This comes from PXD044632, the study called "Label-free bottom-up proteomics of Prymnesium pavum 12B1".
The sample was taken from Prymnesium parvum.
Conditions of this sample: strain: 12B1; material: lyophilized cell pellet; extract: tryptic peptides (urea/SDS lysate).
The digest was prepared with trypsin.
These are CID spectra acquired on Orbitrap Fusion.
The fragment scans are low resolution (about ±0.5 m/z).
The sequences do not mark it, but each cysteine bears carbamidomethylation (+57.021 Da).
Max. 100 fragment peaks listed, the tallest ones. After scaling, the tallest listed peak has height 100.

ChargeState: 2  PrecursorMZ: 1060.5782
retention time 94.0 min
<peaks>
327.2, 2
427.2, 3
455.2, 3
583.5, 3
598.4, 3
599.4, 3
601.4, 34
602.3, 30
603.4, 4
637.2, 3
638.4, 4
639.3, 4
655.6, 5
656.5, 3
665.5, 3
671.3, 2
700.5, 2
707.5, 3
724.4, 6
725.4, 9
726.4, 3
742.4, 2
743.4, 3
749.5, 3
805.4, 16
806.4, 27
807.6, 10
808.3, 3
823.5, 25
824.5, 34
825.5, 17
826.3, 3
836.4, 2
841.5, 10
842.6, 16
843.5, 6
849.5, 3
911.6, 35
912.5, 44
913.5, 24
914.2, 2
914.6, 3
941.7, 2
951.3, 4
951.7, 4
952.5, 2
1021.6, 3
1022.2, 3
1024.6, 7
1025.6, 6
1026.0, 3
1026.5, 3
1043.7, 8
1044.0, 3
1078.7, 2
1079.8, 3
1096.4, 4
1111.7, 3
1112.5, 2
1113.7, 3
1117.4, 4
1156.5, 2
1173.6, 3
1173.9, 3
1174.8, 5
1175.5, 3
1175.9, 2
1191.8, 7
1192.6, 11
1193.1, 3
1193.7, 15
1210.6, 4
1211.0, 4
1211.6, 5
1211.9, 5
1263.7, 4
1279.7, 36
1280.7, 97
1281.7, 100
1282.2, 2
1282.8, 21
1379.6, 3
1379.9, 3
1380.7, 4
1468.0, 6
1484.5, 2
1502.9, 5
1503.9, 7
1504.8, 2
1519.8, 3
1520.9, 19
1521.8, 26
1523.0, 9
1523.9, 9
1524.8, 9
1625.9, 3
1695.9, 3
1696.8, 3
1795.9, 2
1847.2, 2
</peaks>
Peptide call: NIVVATGSVPASLPNVPIDEK - secure, 99%
Modifications: none | Chemical formula: C94H158N24O31 | Precursor mass error: -5.0 ppm | Intensity explained: 29% | Bond coverage: 10 of 20 | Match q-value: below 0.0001 | Measured neutral mass: 2119.142 Da
Explained peaks:
1279.7 y12
911.6 y8
601.4 y5
824.5 b9-NH3
823.5 b9-H2O
825.5 b9-NH3+i
1192.6 b13-NH3
841.5 b9
725.4 b8-NH3
1191.8 b13-H2O
1024.6 y9
724.4 b8-H2O
1025.6 y9+i
655.6 b7
1502.9 b16-NH3
638.4 b7-NH3
598.4 b6
726.4 b8-NH3+i
1111.7 y10
1519.8 b16
742.4 b8
327.2 b3
700.5 y6
1078.7 b12-H2O